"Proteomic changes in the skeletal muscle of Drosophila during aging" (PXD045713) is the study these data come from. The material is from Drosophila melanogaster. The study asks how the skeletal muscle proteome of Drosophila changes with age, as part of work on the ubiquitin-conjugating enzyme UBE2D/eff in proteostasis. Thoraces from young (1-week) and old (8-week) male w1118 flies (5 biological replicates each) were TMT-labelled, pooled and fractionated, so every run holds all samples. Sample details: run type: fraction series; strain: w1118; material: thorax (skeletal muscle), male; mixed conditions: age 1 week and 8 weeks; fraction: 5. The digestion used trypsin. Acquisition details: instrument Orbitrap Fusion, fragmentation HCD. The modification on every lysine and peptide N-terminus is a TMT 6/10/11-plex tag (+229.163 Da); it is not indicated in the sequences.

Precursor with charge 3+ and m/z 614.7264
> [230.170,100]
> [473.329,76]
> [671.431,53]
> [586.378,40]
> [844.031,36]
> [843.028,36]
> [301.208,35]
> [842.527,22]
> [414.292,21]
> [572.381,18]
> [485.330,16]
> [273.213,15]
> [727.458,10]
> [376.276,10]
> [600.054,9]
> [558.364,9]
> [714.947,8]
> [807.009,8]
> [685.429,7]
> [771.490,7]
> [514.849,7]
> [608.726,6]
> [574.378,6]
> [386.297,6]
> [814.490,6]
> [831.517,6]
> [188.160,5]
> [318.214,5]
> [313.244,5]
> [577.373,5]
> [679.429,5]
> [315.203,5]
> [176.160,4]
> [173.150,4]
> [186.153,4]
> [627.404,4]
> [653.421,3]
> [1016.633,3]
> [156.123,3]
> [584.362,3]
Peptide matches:
* ALAELSKPTPK (0.99)
Mods: only the fixed ones; Elemental formula: C76[13C]12H151N16[15N]3O22; Calculated mass: 1841.1595 Da; Mass error: -1.1 ppm; Cleavages seen: 9 of 10; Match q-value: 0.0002; Precursor neutral mass: 1841.157 Da; Stretches of unproven order: E4-L5
Peak annotations:
> [230.170,100] [intact tag]
> [473.329,76] [y2]
> [671.431,53] [y4]
> [586.378,40] [b7 2+]
> [844.031,36] [?]
> [843.028,36] [?]
> [301.208,35] [b1]
> [842.527,22] [?]
> [414.292,21] [b2]
> [572.381,18] [?]
> [485.330,16] [b3]
> [273.213,15] [a1]
> [727.458,10] [b5]
> [376.276,10] [y1]
> [600.054,9] [?]
> [558.364,9] [y6 2+]
> [714.947,8] [y9 2+]
> [807.009,8] [?]
> [685.429,7] [b9 2+]
> [771.490,7] [y10 2+]
> [514.849,7] [y5 2+]
> [608.726,6] [prec-H2O 3+]
> [574.378,6] [y3]
> [386.297,6] [a2]
> [814.490,6] [b6]
> [831.517,6] [?]
> [188.160,5] [?]
> [318.214,5] [?]
> [313.244,5] [?]
> [577.373,5] [b7-H2O 2+]
> [679.429,5] [y8 2+]
> [315.203,5] [?]
> [176.160,4] [?]
> [173.150,4] [?]
> [186.153,4] [?]
> [627.404,4] [?]
> [653.421,3] [y4-H2O]
> [1016.633,3] [?]
> [156.123,3] [?]
> [584.362,3] [?]